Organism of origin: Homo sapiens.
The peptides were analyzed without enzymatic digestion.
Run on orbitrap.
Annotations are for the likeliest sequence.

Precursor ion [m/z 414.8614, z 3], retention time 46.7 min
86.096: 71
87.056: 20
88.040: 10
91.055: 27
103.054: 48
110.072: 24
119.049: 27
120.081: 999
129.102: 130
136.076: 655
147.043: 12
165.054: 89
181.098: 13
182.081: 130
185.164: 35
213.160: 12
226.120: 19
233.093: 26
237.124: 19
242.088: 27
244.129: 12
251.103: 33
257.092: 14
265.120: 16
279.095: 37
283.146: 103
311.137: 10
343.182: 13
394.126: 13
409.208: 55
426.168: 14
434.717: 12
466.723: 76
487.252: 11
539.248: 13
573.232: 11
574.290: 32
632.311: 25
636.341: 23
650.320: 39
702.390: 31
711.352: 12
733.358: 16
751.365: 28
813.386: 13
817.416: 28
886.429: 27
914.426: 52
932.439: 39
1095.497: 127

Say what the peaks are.
88.040 imm. D; 120.081 imm. F; 136.076 imm. Y; 182.081 y1; 244.129 internal DK; 265.120 y2-H2O; 283.146 a2; 311.137 b2; 343.182 y5-NH3++; 394.126 internal YDD; 409.208 y6++; 426.168 b3; 466.723 y7++; 487.252 internal DDKK; 539.248 y8-H2O++; 574.290 y4; 702.390 y5; 817.416 y6; 914.426 y7-H2O; 932.439 y7; 1095.497 y8

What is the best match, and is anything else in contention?
FYDDKKYTY
Estimated confidence: 0.99
Not ruled out: nothing close